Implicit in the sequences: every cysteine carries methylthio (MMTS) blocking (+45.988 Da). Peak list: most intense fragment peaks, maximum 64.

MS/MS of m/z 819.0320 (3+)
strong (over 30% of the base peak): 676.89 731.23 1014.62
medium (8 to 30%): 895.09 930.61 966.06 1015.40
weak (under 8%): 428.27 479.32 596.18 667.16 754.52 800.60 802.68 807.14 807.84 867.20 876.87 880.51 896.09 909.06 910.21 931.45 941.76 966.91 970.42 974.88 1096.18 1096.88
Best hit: CDYPAACNAMETLLIHEDLLK
Chance of being right: 90%
PTMs: only the fixed ones
Molecular formula: C104H167N25O33S5
Matched intensity: 84%
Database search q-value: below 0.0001
Neutral mass: 2454.074 Da
Order not fixed by the main ion series: C1-D2, C7-K21
Matched peaks:
895.09 y15(2+)
930.61 y16(2+)
966.06 y17(2+)
1014.62 y18(2+)
676.89 y18(3+)
1096.18 y19(2+)
731.23 y19(3+)
428.27 b3

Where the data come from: Sample from Bemisia tabaci. Recorded for this sample: material: whole adult insects; medium: cotton seedlings. The peptides come from proteins digested with trypsin. Analysis was carried out on LTQ Orbitrap Velos. Fragment tolerance: 0.5 m/z.